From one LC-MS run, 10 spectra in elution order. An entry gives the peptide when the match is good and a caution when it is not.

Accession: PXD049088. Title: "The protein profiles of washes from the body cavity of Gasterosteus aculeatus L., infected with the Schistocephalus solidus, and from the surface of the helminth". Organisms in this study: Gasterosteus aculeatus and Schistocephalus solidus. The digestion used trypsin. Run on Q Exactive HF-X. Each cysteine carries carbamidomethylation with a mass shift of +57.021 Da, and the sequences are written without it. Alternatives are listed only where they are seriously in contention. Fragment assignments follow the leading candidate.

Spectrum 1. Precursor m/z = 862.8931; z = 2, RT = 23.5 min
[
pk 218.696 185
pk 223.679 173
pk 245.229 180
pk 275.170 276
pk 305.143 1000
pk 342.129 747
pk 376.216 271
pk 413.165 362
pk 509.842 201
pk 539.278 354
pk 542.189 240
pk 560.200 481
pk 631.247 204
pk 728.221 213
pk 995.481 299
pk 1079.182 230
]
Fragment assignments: 275.170 [y3] | 342.129 [b3] | 376.216 [y4] | 413.165 [b4] | 539.278 [y5] | 542.189 [b5-H2O] | 560.200 [b5] | 631.247 [b6] | 995.481 [y10]
Candidates, best first: {"[+26.0157]-EADAM[+15.9949]AVDGGQVYTAGK": 0.90}
Intensity explained: 60%

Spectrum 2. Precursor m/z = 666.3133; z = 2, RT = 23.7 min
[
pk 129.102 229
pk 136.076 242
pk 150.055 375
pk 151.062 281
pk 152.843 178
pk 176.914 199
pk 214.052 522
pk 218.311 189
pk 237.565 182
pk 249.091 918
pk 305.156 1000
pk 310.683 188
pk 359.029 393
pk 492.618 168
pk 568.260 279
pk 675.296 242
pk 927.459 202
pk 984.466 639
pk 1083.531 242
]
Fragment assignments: 129.102 [y1-H2O] | 136.076 [imm Y] | 249.091 [b2] | 568.260 [y4] | 927.459 [y7] | 984.466 [y8] | 1083.531 [y9]
Candidates, best first: {"TM[+15.9949]VGPYVEEYK": 0.90}
Intensity explained: 41%

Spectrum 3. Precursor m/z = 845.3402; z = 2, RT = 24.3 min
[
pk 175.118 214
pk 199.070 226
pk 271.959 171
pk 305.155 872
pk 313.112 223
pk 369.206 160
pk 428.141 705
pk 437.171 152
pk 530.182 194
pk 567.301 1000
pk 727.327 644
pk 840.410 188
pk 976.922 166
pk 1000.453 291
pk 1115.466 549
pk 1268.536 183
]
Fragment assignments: 175.118 [y1] | 199.070 [b2] | 313.112 [b3] | 428.141 [b4] | 567.301 [y5] | 727.327 [y6] | 840.410 [y7] | 1000.453 [y8] | 1115.466 [y9]
Candidates, best first: {"[+26.0157]-DGNDFDCLCPTGHR": 0.90}
Intensity explained: 68% | Source protein: trypsin (G3NHR1)

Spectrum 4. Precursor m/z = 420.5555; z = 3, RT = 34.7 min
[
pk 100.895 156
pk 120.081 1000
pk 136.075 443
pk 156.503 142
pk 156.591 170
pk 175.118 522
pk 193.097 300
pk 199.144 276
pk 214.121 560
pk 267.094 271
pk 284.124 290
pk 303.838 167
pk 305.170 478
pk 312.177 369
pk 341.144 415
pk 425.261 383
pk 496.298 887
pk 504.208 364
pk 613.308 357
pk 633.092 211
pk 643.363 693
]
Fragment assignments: 120.081 [imm F] | 136.075 [imm Y] | 156.591 [y2^2] | 175.118 [y1] | 267.094 [b2-NH3] | 284.124 [b2] | 312.177 [y2] | 341.144 [b3] | 425.261 [y3] | 496.298 [y4] | 504.208 [b4] | 643.363 [y5]
Candidates, best first: {"[+26.0157]-QEGYIFALHR": 0.90}
Intensity explained: 69% | Source protein: Cystatin fetuin-B-type domain-containing protein (G3NQA7)

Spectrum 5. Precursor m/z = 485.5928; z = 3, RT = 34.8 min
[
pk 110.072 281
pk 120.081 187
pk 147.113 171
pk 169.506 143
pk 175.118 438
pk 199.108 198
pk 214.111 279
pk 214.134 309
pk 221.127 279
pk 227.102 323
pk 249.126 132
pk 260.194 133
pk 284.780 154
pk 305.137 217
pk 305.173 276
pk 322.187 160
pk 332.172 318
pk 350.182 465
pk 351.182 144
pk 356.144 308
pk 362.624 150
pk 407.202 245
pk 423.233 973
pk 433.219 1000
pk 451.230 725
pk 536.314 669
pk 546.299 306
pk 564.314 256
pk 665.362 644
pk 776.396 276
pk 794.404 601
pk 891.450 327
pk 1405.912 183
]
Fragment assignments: 110.072 [imm H] | 120.081 [imm F] | 175.118 [y1] | 199.108 [internal PE-CO] | 221.127 [internal TF-CO] | 227.102 [internal PE] | 249.126 [internal TF] | 322.187 [y2] | 332.172 [b3-H2O] | 350.182 [b3] | 356.144 [internal PEE] | 423.233 [y3] | 433.219 [b4-H2O] | 451.230 [b4] | 536.314 [y4] | 546.299 [b5-H2O] | 564.314 [b5] | 665.362 [y5] | 776.396 [y6-H2O] | 794.404 [y6] | 891.450 [y7]
Candidates, best first: {"[+26.0157]-VSHTLPEEITFR": 0.90}
Intensity explained: 79%

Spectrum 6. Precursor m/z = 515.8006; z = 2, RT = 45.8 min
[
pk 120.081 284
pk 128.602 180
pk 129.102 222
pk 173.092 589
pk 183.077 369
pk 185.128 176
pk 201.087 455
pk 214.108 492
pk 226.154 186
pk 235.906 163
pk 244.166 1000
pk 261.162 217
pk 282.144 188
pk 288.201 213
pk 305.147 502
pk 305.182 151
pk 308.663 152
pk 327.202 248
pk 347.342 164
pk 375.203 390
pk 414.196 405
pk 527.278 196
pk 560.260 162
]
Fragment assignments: 120.081 [imm F] | 129.102 [y1-H2O] | 173.092 [a2] | 183.077 [b2-H2O] | 201.087 [b2] | 226.154 [y2-H2O] | 244.166 [y2] | 261.162 [internal LF] | 282.144 [b3-H2O] | 327.202 [internal VNL] | 375.203 [internal NLF] | 414.196 [b4] | 527.278 [b5]
Candidates, best first: {"[+26.0157]-SSVNLFLPK": 0.90}
Intensity explained: 67%

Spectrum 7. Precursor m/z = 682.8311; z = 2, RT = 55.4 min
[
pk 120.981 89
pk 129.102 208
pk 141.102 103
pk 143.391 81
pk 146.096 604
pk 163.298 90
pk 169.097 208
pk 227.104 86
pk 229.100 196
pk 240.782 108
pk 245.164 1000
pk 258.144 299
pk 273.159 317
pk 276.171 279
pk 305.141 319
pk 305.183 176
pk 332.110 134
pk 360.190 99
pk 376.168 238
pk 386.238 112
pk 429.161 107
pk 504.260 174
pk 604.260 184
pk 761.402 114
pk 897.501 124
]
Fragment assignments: 245.164 [a2] | 258.144 [y3] | 273.159 [b2] | 332.110 [internal SED] | 360.190 [b3] | 376.168 [internal PMF] | 386.238 [y4] | 429.161 [internal SEDP] | 504.260 [internal PMFK] | 604.260 [b5] | 761.402 [y7]
Candidates, best first: {"[+26.0157]-VFSEDPMFKPAA": 0.40}

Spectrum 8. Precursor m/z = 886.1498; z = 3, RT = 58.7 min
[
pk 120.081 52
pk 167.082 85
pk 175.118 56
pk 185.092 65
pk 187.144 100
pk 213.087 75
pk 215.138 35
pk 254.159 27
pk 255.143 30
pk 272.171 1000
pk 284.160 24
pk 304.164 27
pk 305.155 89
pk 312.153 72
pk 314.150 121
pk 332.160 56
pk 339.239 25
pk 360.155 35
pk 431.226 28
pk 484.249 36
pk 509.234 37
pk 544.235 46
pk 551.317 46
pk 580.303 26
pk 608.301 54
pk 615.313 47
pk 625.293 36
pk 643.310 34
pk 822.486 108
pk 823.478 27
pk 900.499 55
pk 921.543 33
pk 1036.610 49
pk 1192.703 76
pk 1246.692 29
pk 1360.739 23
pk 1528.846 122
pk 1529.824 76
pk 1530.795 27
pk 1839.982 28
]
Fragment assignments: 120.081 [imm F] | 167.082 [internal PS-H2O] | 175.118 [y1] | 185.092 [internal PS] | 187.144 [a2] | 213.087 [internal PD] | 215.138 [b2] | 254.159 [y2-H2O] | 255.143 [y2-NH3] | 272.171 [y2] | 312.153 [internal PDV] | 314.150 [internal PSF-H2O] | 332.160 [internal PSF] | 339.239 [internal PLK] | 360.155 [internal FPD] | 484.249 [y4] | 509.234 [internal PAGGPE] | 544.235 [internal PSFPD] | 551.317 [internal PLKPD] | 643.310 [internal PSFPDV] | 822.486 [y7] | 900.499 [y18^2] | 1036.610 [y9] | 1192.703 [y11]
Candidates, best first: {"TLPSFPDVPAGGPEVGVTLPLKPDPR": 0.90}
Intensity explained: 77% | Source protein: Cystatin domain-containing protein (A0AAQ4PPN2)

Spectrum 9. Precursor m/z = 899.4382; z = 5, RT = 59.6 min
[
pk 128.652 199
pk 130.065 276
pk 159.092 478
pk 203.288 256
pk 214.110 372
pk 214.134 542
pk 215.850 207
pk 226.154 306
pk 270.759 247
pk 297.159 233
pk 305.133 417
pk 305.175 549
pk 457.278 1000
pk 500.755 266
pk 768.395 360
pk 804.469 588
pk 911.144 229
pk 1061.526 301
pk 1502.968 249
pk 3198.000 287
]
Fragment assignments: 159.092 [imm W] | 226.154 [b2] | 457.278 [y4] | 768.395 [b7] | 804.469 [y7]
Candidates, best first: {"KPAVEGWWATSTCLDGIWSPKPQCIDETACIEPHIPNVK selected as M+2": 0.60}

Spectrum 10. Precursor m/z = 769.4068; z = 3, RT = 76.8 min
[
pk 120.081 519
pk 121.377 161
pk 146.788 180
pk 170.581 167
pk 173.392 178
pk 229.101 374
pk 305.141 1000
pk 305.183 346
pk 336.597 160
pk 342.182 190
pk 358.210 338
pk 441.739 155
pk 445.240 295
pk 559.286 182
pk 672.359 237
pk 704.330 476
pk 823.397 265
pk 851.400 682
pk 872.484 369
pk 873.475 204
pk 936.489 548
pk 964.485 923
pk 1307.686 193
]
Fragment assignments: 120.081 [b2-NH3^2] | 229.101 [internal PM] | 342.182 [internal LPM] | 358.210 [y3] | 445.240 [y4] | 559.286 [y5] | 672.359 [y6] | 704.330 [b6] | 851.400 [b7] | 872.484 [y8] | 936.489 [a8] | 964.485 [b8]
Candidates, best first: {"RVDFEGFLPMLQSIINSPNK selected as M+1": 0.90}
Intensity explained: 63% | Source protein: Myosin, light chain 1, alkali; skeletal, fast (G3NTN9)